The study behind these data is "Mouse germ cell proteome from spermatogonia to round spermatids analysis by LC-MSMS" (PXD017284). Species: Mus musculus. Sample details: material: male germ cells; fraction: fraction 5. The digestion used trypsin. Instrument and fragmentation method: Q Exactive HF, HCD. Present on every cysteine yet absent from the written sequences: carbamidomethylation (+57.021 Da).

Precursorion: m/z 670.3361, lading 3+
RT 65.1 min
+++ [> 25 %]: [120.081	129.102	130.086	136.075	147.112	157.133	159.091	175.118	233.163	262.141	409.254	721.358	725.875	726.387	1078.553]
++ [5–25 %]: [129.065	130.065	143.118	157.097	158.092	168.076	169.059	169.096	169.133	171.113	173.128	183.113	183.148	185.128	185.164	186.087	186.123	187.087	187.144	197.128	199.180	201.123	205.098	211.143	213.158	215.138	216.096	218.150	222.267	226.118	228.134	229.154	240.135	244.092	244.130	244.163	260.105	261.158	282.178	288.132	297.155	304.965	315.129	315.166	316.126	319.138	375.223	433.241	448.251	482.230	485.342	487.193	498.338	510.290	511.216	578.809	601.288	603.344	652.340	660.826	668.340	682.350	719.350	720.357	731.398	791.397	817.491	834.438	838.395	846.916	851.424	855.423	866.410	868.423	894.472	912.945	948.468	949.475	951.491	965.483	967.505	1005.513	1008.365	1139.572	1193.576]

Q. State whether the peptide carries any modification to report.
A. Nope.

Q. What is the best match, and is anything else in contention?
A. IADQMFFHSDYRPLIR
Estimated confidence: almost certain, 99%

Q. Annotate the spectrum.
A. 120.081 -> immonium F | 136.075 -> immonium Y | 157.133 -> a2 | 158.092 -> y1-17 | 175.118 -> y1 | 185.128 -> b2 | 315.129 -> ADQ internal | 409.254 -> y6^2 | 487.193 -> FHSD internal | 498.338 -> y4 | 510.290 -> y8^2 | 578.809 -> y9^2 | 652.340 -> y10^2 | 725.875 -> y11^2 | 791.397 -> y12^2 | 817.491 -> y6 | 846.916 -> y13-17^2 | 855.423 -> y13^2 | 912.945 -> y14^2 | 948.468 -> y15^2

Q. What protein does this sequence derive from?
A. PH-interacting protein (Phip, Q8VDD9), residues 552 to 567.

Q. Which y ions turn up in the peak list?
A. y1, y4, y6, y8, y9, y10, y11, y12, y13, y14 and y15.